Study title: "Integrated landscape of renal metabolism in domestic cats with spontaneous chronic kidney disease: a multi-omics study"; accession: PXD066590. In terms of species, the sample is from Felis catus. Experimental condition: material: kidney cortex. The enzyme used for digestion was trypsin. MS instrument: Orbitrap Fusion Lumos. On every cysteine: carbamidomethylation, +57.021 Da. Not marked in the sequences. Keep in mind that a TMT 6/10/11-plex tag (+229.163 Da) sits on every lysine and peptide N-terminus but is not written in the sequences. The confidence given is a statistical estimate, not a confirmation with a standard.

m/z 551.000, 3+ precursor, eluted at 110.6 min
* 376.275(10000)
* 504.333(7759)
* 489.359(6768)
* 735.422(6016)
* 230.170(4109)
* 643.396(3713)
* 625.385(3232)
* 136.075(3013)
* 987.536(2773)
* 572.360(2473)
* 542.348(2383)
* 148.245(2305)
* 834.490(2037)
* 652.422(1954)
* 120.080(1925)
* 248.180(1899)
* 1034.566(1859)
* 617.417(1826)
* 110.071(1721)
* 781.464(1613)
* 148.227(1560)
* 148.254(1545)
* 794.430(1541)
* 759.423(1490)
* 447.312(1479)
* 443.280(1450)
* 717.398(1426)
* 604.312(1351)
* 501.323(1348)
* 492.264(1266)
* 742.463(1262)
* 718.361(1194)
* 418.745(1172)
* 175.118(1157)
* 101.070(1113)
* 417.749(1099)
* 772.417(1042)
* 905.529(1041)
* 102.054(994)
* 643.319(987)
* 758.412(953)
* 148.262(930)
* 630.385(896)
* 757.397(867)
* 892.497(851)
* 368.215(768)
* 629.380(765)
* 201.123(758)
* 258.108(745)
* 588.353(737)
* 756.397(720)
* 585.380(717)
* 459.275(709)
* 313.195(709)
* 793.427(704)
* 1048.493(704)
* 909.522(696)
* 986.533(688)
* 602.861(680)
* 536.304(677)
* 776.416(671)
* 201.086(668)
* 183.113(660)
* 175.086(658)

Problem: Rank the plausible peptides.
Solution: TGAIYVAEIGAK - 99%

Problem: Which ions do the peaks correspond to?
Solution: 102.054 -> immonium E | 136.075 -> immonium Y | 230.170 -> intact tag | 376.275 -> y1 | 447.312 -> y2 | 459.275 -> b3 | 504.333 -> y3 | 572.360 -> b4 | 617.417 -> y4 | 735.422 -> b5 | 834.490 -> b6 | 905.529 -> b7 | 1034.566 -> b8
Probably mixed in: AAAVTVQEYLK, 3+, precursor 551.00. Ions: 443.280 -> b3 | 489.359 -> y2 | 542.348 -> b4 | 643.396 -> b5 | 652.422 -> y3 | 742.463 -> b6 | 781.464 -> y4 | 909.522 -> y5